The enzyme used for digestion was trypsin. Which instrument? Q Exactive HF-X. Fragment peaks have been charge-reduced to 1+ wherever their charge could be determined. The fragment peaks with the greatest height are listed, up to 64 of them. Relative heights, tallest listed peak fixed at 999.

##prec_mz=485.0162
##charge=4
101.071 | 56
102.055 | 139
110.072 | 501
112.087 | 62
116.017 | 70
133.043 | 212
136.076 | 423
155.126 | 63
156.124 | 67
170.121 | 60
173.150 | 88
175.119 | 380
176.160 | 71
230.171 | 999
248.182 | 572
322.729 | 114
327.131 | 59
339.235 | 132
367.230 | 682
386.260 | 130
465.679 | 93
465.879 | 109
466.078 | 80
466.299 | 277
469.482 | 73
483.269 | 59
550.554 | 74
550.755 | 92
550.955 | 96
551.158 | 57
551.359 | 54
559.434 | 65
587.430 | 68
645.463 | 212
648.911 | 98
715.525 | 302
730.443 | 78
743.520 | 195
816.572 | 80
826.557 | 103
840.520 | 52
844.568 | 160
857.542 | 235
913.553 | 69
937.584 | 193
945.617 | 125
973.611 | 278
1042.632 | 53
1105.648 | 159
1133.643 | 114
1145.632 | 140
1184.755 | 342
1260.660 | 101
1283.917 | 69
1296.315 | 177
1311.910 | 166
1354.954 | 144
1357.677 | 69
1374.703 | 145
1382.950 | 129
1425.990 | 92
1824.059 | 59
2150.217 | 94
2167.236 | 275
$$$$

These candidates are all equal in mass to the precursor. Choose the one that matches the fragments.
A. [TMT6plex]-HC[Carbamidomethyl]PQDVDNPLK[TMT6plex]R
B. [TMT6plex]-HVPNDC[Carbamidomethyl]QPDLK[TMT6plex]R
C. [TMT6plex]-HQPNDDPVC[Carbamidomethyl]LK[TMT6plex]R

Which one? B, [TMT6plex]-HVPNDC[Carbamidomethyl]QPDLK[TMT6plex]R. b and y ions matched to peaks: 3 for A, 8 for B and 3 for C.

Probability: 99%
Ions assigned: [(101.071, "immonium Q"), (110.072, "immonium H"), (112.087, "immonium R-17"), (133.043, "immonium C(cam)"), (175.119, "y1"), (230.171, "tag ion"), (327.131, "internal PND"), (339.235, "a1"), (367.230, "b1"), (466.299, "b2"), (645.463, "y3"), (840.520, "y5-17"), (857.542, "y5"), (1145.632, "y7"), (1260.660, "y8"), (1357.677, "y9-17"), (1374.703, "y9")]